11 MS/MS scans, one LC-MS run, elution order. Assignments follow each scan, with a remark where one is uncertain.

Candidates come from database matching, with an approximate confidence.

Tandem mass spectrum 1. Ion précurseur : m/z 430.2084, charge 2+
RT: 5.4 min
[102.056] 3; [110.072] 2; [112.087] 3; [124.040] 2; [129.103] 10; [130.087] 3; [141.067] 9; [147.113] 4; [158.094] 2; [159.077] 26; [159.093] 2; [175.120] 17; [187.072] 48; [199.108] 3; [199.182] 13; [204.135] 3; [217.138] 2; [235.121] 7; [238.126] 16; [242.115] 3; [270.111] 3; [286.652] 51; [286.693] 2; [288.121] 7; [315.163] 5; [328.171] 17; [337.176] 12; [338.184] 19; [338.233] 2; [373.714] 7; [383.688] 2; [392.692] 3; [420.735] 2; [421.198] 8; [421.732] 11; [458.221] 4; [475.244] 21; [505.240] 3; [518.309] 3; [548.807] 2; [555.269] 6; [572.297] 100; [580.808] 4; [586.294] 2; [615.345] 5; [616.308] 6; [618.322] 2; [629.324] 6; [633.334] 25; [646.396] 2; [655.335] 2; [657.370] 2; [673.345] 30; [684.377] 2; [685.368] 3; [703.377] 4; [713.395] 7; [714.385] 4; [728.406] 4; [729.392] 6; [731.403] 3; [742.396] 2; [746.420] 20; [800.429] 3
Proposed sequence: GETPHYR
Assignment confidence: 0.99
Alternative assignments: none found
Bonds covered: 5 of 6
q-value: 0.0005
Fragment assignments:
[102.056] 3 "imm. E"; [110.072] 2 "imm. H"; [112.087] 3 "imm. R-NH3"; [124.040] 2 "?"; [129.103] 10 "?"; [130.087] 3 "?"; [141.067] 9 "?"; [147.113] 4 "?"; [158.094] 2 "y1-NH3"; [159.077] 26 "a2"; [159.093] 2 "?"; [175.120] 17 "y1"; [187.072] 48 "b2"; [199.108] 3 "int. TP"; [199.182] 13 "?"; [204.135] 3 "?"; [217.138] 2 "?"; [235.121] 7 "int. PH"; [238.126] 16 "?"; [242.115] 3 "?"; [270.111] 3 "b3-H2O"; [286.652] 51 "y4++"; [286.693] 2 "?"; [288.121] 7 "b3"; [315.163] 5 "?"; [328.171] 17 "y5-H2O++"; [337.176] 12 "y5++"; [338.184] 19 "y2"; [338.233] 2 "?"; [373.714] 7 "?"; [383.688] 2 "?"; [392.692] 3 "y6-H2O++"; [420.735] 2 "?"; [421.198] 8 "?"; [421.732] 11 "?"; [458.221] 4 "y3-NH3"; [475.244] 21 "y3"; [505.240] 3 "?"; [518.309] 3 "?"; [548.807] 2 "?"; [555.269] 6 "y4-NH3"; [572.297] 100 "y4"; [580.808] 4 "?"; [586.294] 2 "?"; [615.345] 5 "?"; [616.308] 6 "?"; [618.322] 2 "?"; [629.324] 6 "?"; [633.334] 25 "?"; [646.396] 2 "?"; [655.335] 2 "y5-H2O"; [657.370] 2 "?"; [673.345] 30 "y5"; [684.377] 2 "?"; [685.368] 3 "?"; [703.377] 4 "?"; [713.395] 7 "?"; [714.385] 4 "?"; [728.406] 4 "?"; [729.392] 6 "?"; [731.403] 3 "?"; [742.396] 2 "?"; [746.420] 20 "?"; [800.429] 3 "?"
Probably mixed in: LLDRTNK [z=2] - y1 147.113, y4 518.309, y5 633.334, b6 713.395, y6 746.420

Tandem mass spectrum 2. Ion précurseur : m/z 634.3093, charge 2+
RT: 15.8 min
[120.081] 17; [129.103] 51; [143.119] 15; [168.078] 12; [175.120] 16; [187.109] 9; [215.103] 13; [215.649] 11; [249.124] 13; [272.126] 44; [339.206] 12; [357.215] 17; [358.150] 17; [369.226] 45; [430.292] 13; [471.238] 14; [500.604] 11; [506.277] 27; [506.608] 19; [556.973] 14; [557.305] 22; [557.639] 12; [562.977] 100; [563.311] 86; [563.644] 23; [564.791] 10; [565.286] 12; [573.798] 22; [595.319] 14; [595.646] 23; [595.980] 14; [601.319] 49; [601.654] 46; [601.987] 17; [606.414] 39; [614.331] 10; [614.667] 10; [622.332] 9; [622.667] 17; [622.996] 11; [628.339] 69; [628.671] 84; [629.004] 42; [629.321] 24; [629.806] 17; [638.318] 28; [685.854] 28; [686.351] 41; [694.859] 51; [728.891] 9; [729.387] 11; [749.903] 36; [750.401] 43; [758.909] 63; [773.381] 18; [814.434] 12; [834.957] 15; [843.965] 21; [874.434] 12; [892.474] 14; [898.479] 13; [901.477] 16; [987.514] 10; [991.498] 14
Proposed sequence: FESGEEVTIEK
Assignment confidence: 0.60
Alternative assignments: none of these (0.40)
Fragment assignments:
[120.081] 17 "imm. F"; [129.103] 51 "y1-H2O"; [143.119] 15 "?"; [168.078] 12 "?"; [175.120] 16 "?"; [187.109] 9 "?"; [215.103] 13 "?"; [215.649] 11 "?"; [249.124] 13 "a2"; [272.126] 44 "?"; [339.206] 12 "?"; [357.215] 17 "?"; [358.150] 17 "?"; [369.226] 45 "?"; [430.292] 13 "?"; [471.238] 14 "?"; [500.604] 11 "?"; [506.277] 27 "?"; [506.608] 19 "?"; [556.973] 14 "?"; [557.305] 22 "?"; [557.639] 12 "?"; [562.977] 100 "?"; [563.311] 86 "?"; [563.644] 23 "?"; [564.791] 10 "?"; [565.286] 12 "?"; [573.798] 22 "?"; [595.319] 14 "?"; [595.646] 23 "?"; [595.980] 14 "?"; [601.319] 49 "?"; [601.654] 46 "?"; [601.987] 17 "?"; [606.414] 39 "?"; [614.331] 10 "?"; [614.667] 10 "?"; [622.332] 9 "?"; [622.667] 17 "?"; [622.996] 11 "?"; [628.339] 69 "?"; [628.671] 84 "?"; [629.004] 42 "?"; [629.321] 24 "?"; [629.806] 17 "?"; [638.318] 28 "?"; [685.854] 28 "?"; [686.351] 41 "?"; [694.859] 51 "?"; [728.891] 9 "?"; [729.387] 11 "?"; [749.903] 36 "?"; [750.401] 43 "?"; [758.909] 63 "?"; [773.381] 18 "?"; [814.434] 12 "?"; [834.957] 15 "?"; [843.965] 21 "?"; [874.434] 12 "?"; [892.474] 14 "?"; [898.479] 13 "?"; [901.477] 16 "?"; [987.514] 10 "?"; [991.498] 14 "y9"

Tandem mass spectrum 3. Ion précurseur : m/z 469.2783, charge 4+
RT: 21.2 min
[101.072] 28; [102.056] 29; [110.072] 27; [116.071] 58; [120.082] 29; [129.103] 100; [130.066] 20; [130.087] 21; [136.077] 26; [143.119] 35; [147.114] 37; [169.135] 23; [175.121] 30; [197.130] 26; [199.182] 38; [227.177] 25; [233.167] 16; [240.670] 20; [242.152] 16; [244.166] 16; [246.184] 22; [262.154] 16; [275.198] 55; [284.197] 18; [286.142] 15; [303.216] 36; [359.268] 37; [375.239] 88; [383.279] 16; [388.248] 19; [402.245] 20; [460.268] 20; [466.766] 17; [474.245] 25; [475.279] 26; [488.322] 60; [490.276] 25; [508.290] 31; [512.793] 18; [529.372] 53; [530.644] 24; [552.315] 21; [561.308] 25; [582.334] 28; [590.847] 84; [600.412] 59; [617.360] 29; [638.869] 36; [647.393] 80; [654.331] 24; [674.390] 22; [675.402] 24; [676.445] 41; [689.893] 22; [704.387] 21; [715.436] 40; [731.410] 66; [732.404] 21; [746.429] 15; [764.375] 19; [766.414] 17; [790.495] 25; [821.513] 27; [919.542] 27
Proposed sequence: TMSKLIITAALVGAEVTR
Assignment confidence: 0.70
Alternative assignments: none of these (0.30)
Fragment assignments:
[101.072] 28 "?"; [102.056] 29 "imm. E"; [110.072] 27 "?"; [116.071] 58 "?"; [120.082] 29 "?"; [129.103] 100 "?"; [130.066] 20 "?"; [130.087] 21 "?"; [136.077] 26 "?"; [143.119] 35 "?"; [147.114] 37 "?"; [169.135] 23 "?"; [175.121] 30 "y1"; [197.130] 26 "?"; [199.182] 38 "?"; [227.177] 25 "?"; [233.167] 16 "?"; [240.670] 20 "?"; [242.152] 16 "?"; [244.166] 16 "?"; [246.184] 22 "?"; [262.154] 16 "?"; [275.198] 55 "?"; [284.197] 18 "?"; [286.142] 15 "?"; [303.216] 36 "?"; [359.268] 37 "?"; [375.239] 88 "y3"; [383.279] 16 "?"; [388.248] 19 "?"; [402.245] 20 "?"; [460.268] 20 "?"; [466.766] 17 "?"; [474.245] 25 "?"; [475.279] 26 "?"; [488.322] 60 "?"; [490.276] 25 "?"; [508.290] 31 "?"; [512.793] 18 "?"; [529.372] 53 "?"; [530.644] 24 "?"; [552.315] 21 "?"; [561.308] 25 "b5"; [582.334] 28 "?"; [590.847] 84 "?"; [600.412] 59 "?"; [617.360] 29 "?"; [638.869] 36 "?"; [647.393] 80 "?"; [654.331] 24 "?"; [674.390] 22 "b6"; [675.402] 24 "?"; [676.445] 41 "?"; [689.893] 22 "?"; [704.387] 21 "?"; [715.436] 40 "?"; [731.410] 66 "y7"; [732.404] 21 "?"; [746.429] 15 "?"; [764.375] 19 "?"; [766.414] 17 "?"; [790.495] 25 "?"; [821.513] 27 "y16++"; [919.542] 27 "?"
Probably mixed in: EKHIPVVEQTDAGLLVK [z=4] - y1 147.114, y2 246.184, y3 359.268, b4 508.290, y5 529.372, y6 600.412, y7 715.436

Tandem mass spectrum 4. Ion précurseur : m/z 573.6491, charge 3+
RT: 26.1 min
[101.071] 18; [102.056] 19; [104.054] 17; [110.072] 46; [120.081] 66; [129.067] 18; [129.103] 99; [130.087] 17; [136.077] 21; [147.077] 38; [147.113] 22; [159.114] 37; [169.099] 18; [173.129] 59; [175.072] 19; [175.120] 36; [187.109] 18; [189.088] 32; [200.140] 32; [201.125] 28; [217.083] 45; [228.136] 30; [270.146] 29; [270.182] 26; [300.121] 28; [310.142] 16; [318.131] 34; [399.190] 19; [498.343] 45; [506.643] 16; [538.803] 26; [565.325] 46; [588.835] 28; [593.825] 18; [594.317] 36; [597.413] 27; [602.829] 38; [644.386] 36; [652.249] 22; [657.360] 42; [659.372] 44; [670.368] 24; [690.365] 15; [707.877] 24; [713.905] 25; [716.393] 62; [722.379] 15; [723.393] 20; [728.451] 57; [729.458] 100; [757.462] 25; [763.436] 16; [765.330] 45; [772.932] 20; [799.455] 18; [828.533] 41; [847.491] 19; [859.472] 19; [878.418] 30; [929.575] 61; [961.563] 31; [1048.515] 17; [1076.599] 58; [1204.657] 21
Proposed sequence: SSINLQDGFLNQVRK
Assignment confidence: 0.99
Alternative assignments: none found
Bonds covered: 9 of 14
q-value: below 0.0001
Fragment assignments:
[101.071] 18 "imm. Q"; [102.056] 19 "?"; [104.054] 17 "?"; [110.072] 46 "?"; [120.081] 66 "imm. F"; [129.067] 18 "?"; [129.103] 99 "y1-H2O"; [130.087] 17 "y1-NH3"; [136.077] 21 "?"; [147.077] 38 "a2"; [147.113] 22 "y1"; [159.114] 37 "?"; [169.099] 18 "?"; [173.129] 59 "?"; [175.072] 19 "b2"; [175.120] 36 "?"; [187.109] 18 "?"; [189.088] 32 "?"; [200.140] 32 "?"; [201.125] 28 "?"; [217.083] 45 "?"; [228.136] 30 "?"; [270.146] 29 "b3-H2O"; [270.182] 26 "?"; [300.121] 28 "?"; [310.142] 16 "?"; [318.131] 34 "?"; [399.190] 19 "?"; [498.343] 45 "?"; [506.643] 16 "?"; [538.803] 26 "y9++"; [565.325] 46 "?"; [588.835] 28 "?"; [593.825] 18 "y10-H2O++"; [594.317] 36 "y10-NH3++"; [597.413] 27 "?"; [602.829] 38 "y10++"; [644.386] 36 "y5"; [652.249] 22 "?"; [657.360] 42 "?"; [659.372] 44 "y11++"; [670.368] 24 "?"; [690.365] 15 "?"; [707.877] 24 "y12-NH3++"; [713.905] 25 "?"; [716.393] 62 "y12++"; [722.379] 15 "?"; [723.393] 20 "?"; [728.451] 57 "?"; [729.458] 100 "?"; [757.462] 25 "y6"; [763.436] 16 "?"; [765.330] 45 "?"; [772.932] 20 "y13++"; [799.455] 18 "?"; [828.533] 41 "?"; [847.491] 19 "?"; [859.472] 19 "?"; [878.418] 30 "?"; [929.575] 61 "?"; [961.563] 31 "y8"; [1048.515] 17 "?"; [1076.599] 58 "y9"; [1204.657] 21 "y10"
Probably mixed in: SETVMVPIIR [z=2] - y1 175.120, b2 217.083, b3 318.131, y4 498.343, y5 597.413, y6 728.451

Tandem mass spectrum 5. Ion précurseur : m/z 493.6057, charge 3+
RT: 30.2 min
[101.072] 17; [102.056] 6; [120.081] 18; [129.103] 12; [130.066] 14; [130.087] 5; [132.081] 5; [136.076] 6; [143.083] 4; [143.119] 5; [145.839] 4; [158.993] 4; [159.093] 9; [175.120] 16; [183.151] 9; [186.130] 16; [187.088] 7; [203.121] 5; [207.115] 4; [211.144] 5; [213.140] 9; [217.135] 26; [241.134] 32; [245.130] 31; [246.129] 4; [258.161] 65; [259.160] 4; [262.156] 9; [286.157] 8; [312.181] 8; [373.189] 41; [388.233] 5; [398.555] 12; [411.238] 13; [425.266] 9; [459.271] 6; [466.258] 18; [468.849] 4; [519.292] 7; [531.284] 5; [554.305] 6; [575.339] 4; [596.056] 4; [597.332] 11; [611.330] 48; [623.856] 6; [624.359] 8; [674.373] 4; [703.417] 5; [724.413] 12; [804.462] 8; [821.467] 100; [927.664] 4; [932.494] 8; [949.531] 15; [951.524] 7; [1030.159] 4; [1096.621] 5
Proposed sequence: WVPFQPLGEIHR
Assignment confidence: 0.99
Alternative assignments: none found
Bonds covered: 9 of 11
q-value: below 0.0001
Fragment assignments:
[101.072] 17 "imm. Q"; [102.056] 6 "imm. E"; [120.081] 18 "imm. F"; [129.103] 12 "?"; [130.066] 14 "?"; [130.087] 5 "?"; [132.081] 5 "?"; [136.076] 6 "?"; [143.083] 4 "?"; [143.119] 5 "?"; [145.839] 4 "?"; [158.993] 4 "?"; [159.093] 9 "imm. W"; [175.120] 16 "y1"; [183.151] 9 "int. PL-CO"; [186.130] 16 "?"; [187.088] 7 "?"; [203.121] 5 "?"; [207.115] 4 "?"; [211.144] 5 "int. PL"; [213.140] 9 "y3++"; [217.135] 26 "int. PF-CO"; [241.134] 32 "?"; [245.130] 31 "int. PF"; [246.129] 4 "?"; [258.161] 65 "a2"; [259.160] 4 "?"; [262.156] 9 "?"; [286.157] 8 "b2"; [312.181] 8 "y2"; [373.189] 41 "int. PFQ"; [388.233] 5 "?"; [398.555] 12 "y10+++"; [411.238] 13 "y7++"; [425.266] 9 "y3"; [459.271] 6 "?"; [466.258] 18 "y8-H2O++"; [468.849] 4 "?"; [519.292] 7 "?"; [531.284] 5 "?"; [554.305] 6 "y4"; [575.339] 4 "?"; [596.056] 4 "?"; [597.332] 11 "y10++"; [611.330] 48 "y5"; [623.856] 6 "?"; [624.359] 8 "?"; [674.373] 4 "?"; [703.417] 5 "?"; [724.413] 12 "y6"; [804.462] 8 "?"; [821.467] 100 "y7"; [927.664] 4 "?"; [932.494] 8 "y8-NH3"; [949.531] 15 "y8"; [951.524] 7 "?"; [1030.159] 4 "?"; [1096.621] 5 "?"

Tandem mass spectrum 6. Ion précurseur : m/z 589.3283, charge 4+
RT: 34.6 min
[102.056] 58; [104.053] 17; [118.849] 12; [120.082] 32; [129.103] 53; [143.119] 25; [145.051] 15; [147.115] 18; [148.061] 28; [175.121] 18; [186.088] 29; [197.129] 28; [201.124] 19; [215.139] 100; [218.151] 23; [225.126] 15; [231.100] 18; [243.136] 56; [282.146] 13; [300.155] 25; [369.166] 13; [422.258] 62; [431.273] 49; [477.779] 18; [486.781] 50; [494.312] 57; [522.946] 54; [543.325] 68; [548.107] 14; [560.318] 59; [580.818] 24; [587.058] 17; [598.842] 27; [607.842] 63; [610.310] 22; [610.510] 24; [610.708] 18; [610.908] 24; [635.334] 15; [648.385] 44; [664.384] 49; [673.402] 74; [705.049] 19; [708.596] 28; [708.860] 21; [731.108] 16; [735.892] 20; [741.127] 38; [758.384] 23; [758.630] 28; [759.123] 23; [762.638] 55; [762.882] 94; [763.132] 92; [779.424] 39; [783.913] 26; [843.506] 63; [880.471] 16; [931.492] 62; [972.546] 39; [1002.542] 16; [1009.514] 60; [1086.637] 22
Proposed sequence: EILRPGMTELELEGLLEGKAR
Assignment confidence: 0.99
Alternative assignments: none found
Bonds covered: 11 of 20
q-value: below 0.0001
Fragment assignments:
[102.056] 58 "a1"; [104.053] 17 "imm. M"; [118.849] 12 "?"; [120.082] 32 "?"; [129.103] 53 "?"; [143.119] 25 "?"; [145.051] 15 "?"; [147.115] 18 "?"; [148.061] 28 "?"; [175.121] 18 "y1"; [186.088] 29 "?"; [197.129] 28 "?"; [201.124] 19 "?"; [215.139] 100 "a2"; [218.151] 23 "?"; [225.126] 15 "b2-H2O"; [231.100] 18 "int. TE"; [243.136] 56 "b2"; [282.146] 13 "int. LEG-H2O"; [300.155] 25 "int. LEG"; [369.166] 13 "?"; [422.258] 62 "y8++"; [431.273] 49 "y4"; [477.779] 18 "y9-H2O++"; [486.781] 50 "y9++"; [494.312] 57 "b4-H2O"; [522.946] 54 "?"; [543.325] 68 "y10++"; [548.107] 14 "?"; [560.318] 59 "y5"; [580.818] 24 "?"; [587.058] 17 "?"; [598.842] 27 "y11-H2O++"; [607.842] 63 "y11++"; [610.310] 22 "?"; [610.510] 24 "?"; [610.708] 18 "?"; [610.908] 24 "?"; [635.334] 15 "b11++"; [648.385] 44 "b6-H2O"; [664.384] 49 "y12++"; [673.402] 74 "y6"; [705.049] 19 "?"; [708.596] 28 "?"; [708.860] 21 "?"; [731.108] 16 "?"; [735.892] 20 "?"; [741.127] 38 "?"; [758.384] 23 "?"; [758.630] 28 "?"; [759.123] 23 "?"; [762.638] 55 "?"; [762.882] 94 "?"; [763.132] 92 "?"; [779.424] 39 "y14++"; [783.913] 26 "?"; [843.506] 63 "y8"; [880.471] 16 "b8-H2O"; [931.492] 62 "?"; [972.546] 39 "y9"; [1002.542] 16 "?"; [1009.514] 60 "b9-H2O"; [1086.637] 22 "?"

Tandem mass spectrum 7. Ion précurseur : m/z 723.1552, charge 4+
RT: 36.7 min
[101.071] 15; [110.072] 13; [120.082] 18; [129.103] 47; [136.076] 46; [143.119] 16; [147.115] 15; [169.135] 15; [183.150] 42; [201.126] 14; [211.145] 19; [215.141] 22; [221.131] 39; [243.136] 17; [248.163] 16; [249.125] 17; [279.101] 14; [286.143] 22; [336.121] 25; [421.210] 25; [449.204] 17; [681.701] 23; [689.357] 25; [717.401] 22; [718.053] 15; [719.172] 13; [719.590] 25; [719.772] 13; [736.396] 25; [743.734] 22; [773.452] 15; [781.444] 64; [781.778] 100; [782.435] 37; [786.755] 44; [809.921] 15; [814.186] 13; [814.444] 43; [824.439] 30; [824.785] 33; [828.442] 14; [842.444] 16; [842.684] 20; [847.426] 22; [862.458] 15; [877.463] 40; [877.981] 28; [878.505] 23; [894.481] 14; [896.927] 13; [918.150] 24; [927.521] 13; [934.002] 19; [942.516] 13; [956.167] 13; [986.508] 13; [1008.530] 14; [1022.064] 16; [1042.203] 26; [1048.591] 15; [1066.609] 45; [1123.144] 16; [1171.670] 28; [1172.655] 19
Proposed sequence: YDGLVPIGDEIFIRQPVIKPLYDTK
Assignment confidence: 0.90
Alternative assignments: none found
Bonds covered: 9 of 24
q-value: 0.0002
Fragment assignments:
[101.071] 15 "imm. Q"; [110.072] 13 "?"; [120.082] 18 "imm. F"; [129.103] 47 "y1-H2O"; [136.076] 46 "imm. Y"; [143.119] 16 "?"; [147.115] 15 "y1"; [169.135] 15 "?"; [183.150] 42 "?"; [201.126] 14 "?"; [211.145] 19 "?"; [215.141] 22 "?"; [221.131] 39 "?"; [243.136] 17 "?"; [248.163] 16 "y2"; [249.125] 17 "?"; [279.101] 14 "b2"; [286.143] 22 "int. DGL"; [336.121] 25 "b3"; [421.210] 25 "a4"; [449.204] 17 "b4"; [681.701] 23 "?"; [689.357] 25 "?"; [717.401] 22 "?"; [718.053] 15 "?"; [719.172] 13 "?"; [719.590] 25 "?"; [719.772] 13 "?"; [736.396] 25 "y6"; [743.734] 22 "?"; [773.452] 15 "?"; [781.444] 64 "y20+++"; [781.778] 100 "y20+++ isotope"; [782.435] 37 "?"; [786.755] 44 "?"; [809.921] 15 "?"; [814.186] 13 "?"; [814.444] 43 "?"; [824.439] 30 "?"; [824.785] 33 "?"; [828.442] 14 "?"; [842.444] 16 "?"; [842.684] 20 "?"; [847.426] 22 "?"; [862.458] 15 "?"; [877.463] 40 "?"; [877.981] 28 "?"; [878.505] 23 "?"; [894.481] 14 "?"; [896.927] 13 "?"; [918.150] 24 "?"; [927.521] 13 "?"; [934.002] 19 "?"; [942.516] 13 "?"; [956.167] 13 "?"; [986.508] 13 "?"; [1008.530] 14 "?"; [1022.064] 16 "?"; [1042.203] 26 "?"; [1048.591] 15 "?"; [1066.609] 45 "y18++"; [1123.144] 16 "y19++"; [1171.670] 28 "y20++"; [1172.655] 19 "?"

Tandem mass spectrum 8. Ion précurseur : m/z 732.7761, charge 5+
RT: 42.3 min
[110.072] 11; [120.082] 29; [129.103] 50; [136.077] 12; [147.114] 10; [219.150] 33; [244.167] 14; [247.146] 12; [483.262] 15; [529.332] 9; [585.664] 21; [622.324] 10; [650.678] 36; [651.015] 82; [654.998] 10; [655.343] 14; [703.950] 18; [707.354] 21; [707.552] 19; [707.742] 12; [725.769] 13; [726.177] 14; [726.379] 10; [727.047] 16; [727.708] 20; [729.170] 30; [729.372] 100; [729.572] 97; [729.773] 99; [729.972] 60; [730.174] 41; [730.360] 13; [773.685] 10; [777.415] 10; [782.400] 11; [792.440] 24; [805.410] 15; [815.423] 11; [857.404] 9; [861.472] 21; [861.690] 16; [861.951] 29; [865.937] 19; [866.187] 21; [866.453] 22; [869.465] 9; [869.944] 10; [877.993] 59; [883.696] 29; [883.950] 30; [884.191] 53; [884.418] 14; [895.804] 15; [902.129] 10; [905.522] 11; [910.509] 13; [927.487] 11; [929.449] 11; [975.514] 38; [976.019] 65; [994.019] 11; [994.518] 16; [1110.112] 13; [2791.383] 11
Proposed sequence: not identified

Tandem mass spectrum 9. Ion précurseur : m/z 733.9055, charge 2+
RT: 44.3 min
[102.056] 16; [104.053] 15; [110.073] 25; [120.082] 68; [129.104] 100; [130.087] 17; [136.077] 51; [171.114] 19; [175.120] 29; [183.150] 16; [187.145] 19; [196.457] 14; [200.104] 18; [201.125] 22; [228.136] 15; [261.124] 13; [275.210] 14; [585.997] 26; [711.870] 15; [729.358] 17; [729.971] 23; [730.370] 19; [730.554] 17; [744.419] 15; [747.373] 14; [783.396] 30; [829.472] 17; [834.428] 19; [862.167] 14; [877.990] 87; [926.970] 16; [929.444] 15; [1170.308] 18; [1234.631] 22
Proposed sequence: no confident match

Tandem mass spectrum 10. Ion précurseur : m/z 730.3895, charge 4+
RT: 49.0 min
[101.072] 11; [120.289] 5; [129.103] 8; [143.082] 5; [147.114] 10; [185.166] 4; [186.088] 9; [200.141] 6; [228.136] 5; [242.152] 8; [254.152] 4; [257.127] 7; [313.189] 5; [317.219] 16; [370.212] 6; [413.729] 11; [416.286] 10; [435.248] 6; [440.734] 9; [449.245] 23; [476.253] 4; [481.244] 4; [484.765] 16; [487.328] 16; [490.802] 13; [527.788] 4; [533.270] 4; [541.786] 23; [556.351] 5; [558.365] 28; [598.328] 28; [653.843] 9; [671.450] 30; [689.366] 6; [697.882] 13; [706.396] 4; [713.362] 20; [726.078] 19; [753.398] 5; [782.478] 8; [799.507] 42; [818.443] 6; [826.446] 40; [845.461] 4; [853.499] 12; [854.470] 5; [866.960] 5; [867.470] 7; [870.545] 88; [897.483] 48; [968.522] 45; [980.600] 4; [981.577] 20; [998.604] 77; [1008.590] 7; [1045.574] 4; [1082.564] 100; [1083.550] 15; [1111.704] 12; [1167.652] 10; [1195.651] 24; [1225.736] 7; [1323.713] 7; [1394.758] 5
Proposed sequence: no reliable match

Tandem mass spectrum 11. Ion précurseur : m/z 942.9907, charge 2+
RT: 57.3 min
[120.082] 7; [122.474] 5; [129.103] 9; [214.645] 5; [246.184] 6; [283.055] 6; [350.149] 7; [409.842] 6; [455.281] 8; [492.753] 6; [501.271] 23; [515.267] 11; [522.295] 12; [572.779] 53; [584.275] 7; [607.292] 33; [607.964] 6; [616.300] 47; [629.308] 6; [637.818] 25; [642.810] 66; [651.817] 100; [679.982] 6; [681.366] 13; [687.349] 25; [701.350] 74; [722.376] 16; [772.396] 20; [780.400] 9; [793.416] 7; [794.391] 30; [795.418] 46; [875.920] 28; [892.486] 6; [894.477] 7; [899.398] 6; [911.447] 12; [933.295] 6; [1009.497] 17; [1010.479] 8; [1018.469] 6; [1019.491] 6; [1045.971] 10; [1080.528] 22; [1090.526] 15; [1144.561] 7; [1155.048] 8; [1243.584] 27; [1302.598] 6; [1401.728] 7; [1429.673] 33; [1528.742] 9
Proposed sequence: no reliable match

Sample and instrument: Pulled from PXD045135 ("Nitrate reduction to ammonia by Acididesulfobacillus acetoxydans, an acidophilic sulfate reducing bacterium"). Species of origin: Acididesulfobacillus acetoxydans. The sample: strain: DSM 29876; material: cells; medium: anoxic basal medium with glycerol and yeast extract; time: mid-exponential phase; treatment: nitrate as electron acceptor (20 mM nitrate). Peptides were produced with trypsin as the protease. The fragmentation method was HCD, and the measurements were made on Orbitrap Exploris 480.